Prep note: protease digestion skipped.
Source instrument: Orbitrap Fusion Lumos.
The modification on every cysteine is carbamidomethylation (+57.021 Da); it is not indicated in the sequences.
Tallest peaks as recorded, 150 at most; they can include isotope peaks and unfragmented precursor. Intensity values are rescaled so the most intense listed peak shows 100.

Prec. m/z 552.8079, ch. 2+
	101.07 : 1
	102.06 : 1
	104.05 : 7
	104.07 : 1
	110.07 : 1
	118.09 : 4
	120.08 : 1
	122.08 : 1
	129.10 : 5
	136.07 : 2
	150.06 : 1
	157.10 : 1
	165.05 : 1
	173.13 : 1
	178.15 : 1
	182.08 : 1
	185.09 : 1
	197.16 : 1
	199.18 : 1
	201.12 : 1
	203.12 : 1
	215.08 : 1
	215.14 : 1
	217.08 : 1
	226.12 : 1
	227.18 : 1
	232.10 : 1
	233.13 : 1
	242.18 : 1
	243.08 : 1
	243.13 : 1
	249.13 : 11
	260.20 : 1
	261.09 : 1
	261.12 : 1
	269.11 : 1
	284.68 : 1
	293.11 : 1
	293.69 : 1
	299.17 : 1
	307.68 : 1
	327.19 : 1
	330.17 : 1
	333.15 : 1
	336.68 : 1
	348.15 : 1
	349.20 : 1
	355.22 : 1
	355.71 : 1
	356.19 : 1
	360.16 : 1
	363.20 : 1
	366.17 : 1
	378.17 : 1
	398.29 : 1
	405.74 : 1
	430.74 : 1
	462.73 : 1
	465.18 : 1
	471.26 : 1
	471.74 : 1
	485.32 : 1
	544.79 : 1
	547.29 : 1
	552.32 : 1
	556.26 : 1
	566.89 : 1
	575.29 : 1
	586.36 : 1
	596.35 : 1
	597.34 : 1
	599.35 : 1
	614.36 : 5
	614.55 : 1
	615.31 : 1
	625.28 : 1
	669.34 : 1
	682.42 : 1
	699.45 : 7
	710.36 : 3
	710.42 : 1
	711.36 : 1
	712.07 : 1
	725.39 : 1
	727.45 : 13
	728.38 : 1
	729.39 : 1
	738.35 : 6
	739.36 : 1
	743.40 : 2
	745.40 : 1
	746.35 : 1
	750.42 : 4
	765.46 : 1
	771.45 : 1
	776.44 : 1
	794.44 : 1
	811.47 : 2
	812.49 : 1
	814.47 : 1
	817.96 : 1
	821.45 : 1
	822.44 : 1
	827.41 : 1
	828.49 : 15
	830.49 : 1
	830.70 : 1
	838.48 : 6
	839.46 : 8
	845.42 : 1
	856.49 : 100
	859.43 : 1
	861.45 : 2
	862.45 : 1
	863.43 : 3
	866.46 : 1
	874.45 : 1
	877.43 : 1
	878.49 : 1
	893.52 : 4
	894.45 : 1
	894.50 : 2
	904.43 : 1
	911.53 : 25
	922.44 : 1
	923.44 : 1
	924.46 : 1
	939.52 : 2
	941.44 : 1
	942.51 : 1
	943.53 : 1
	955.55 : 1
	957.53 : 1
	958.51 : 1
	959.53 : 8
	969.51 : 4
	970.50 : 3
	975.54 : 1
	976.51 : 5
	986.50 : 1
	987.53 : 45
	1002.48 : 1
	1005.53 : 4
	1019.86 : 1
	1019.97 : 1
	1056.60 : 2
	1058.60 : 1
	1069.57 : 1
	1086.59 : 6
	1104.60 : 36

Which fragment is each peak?
ion	m/z
y1 +V	118.09
y2 +M	249.13
y3 +E	378.17
y7	863.43
y8 +L	976.51
b2 +KL	242.18
b3 +R	398.29
b4 +S	485.32
b5 +E	614.36
b5²⁺	307.68
b6 +L	727.45
b7 +E	856.49
b8 +M	987.53
y3-H2O	360.16
y7-H2O	845.42
y8-H2O	958.51
b5-H2O	596.35
b5-NH3	597.34
b5-NH3²⁺	299.17
b6-NH3	710.42
b6-H2O²⁺	355.22
b6-NH3²⁺	355.71
b7-H2O	838.48
b7-NH3	839.46
b8-H2O	969.51
a5	586.36
a6	699.45
a7	828.49
a8	959.53
parent	1104.60
internal EL-CO	215.14
internal SE	217.08
internal EM-H2O	243.08
internal EL	243.13
internal EM	261.09
internal SEL	330.17
imm(E)	102.06
imm(M)	104.05

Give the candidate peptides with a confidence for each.
KLRSELEMV
Reliability: 99%

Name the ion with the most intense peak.
m/z: 856.49 | Ion: b7 | Description: the first 7 residues (KLRSELE), charge 1+

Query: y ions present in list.
y1, y2, y3, y7 and y8.